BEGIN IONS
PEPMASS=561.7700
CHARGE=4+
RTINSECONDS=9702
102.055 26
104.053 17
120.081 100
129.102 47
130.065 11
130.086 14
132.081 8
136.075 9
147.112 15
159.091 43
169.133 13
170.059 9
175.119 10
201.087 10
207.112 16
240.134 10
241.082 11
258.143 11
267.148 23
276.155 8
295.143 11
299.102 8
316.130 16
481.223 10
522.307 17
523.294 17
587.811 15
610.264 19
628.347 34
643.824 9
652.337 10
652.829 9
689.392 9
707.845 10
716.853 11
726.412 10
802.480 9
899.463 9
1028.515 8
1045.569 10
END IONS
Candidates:
#1 FFWEMAEEEGWIREKEK (prob. 90%)
PTMs: none
Calculated monoisotopic mass: 2243.0357 Da
Source protein: Spectrin beta chain, non-erythrocytic 1 (SPTBN1, Q01082)
Explained peaks:
102.055  immonium E
104.053  immonium M
120.081  immonium F
129.102  y_1-H2O
130.086  y_1-NH3
147.112  y_1
159.091  immonium W
201.087  internal AE
258.143  y_2-H2O
267.148  y_4++
276.155  y_2
295.143  b_2
316.130  internal WE
481.223  b_3
523.294  y_8++
587.811  y_9++
610.264  b_4
643.824  y_10-NH3++
652.337  y_10++
689.392  y_5
707.845  y_11-H2O++
716.853  y_11++
802.480  y_6
1045.569  y_8

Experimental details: This sample is of Homo sapiens origin. Experimental condition: material: primary fibroblasts; treatment: untreated control; extract: nuclear protein fraction; method: LC-MS/MS Q Exactive, data-dependent, label-free. Digestion protease: trypsin. Fragmentation method: HCD.